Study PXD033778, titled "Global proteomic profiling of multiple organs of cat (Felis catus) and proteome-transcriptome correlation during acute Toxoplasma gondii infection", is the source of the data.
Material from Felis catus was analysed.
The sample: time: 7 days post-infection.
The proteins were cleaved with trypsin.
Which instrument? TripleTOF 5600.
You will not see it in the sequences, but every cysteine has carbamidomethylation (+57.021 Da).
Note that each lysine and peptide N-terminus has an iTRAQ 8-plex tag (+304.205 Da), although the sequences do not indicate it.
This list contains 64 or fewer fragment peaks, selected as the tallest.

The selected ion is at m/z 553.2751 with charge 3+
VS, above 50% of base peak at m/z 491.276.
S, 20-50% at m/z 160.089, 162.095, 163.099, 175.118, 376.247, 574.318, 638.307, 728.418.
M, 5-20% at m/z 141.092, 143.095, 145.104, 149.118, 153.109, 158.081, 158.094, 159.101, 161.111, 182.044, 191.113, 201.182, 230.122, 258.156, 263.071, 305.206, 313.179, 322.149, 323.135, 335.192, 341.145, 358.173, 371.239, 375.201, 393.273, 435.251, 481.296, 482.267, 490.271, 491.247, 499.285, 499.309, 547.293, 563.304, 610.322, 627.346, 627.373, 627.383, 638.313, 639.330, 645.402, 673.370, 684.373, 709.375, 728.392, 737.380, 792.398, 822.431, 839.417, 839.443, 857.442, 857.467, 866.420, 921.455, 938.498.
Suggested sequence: ADM(ox)VETQQLM(ox)R, probability 0.99
Cleavages seen: 8 of 10 | Protein: EH domain containing 2 (EHD2, A0ABI8ACV1) | Protein positions: 221-231 | Stretches of unproven order: T6-Q7, Q8-L9
Peaks accounted for:
- b2, 491.28
- b1, 376.25
- y1, 175.12
- y7-64, 857.44
- y3-64, 371.24
- y6, 792.40
- a3, 610.32
- b3, 638.31
- y4, 563.30
- b5, 866.42
- y2-64, 258.16
- b4, 737.38
- int(TQQ), 358.17
- y2, 322.15
- y1-17, 158.09
- y7, 921.46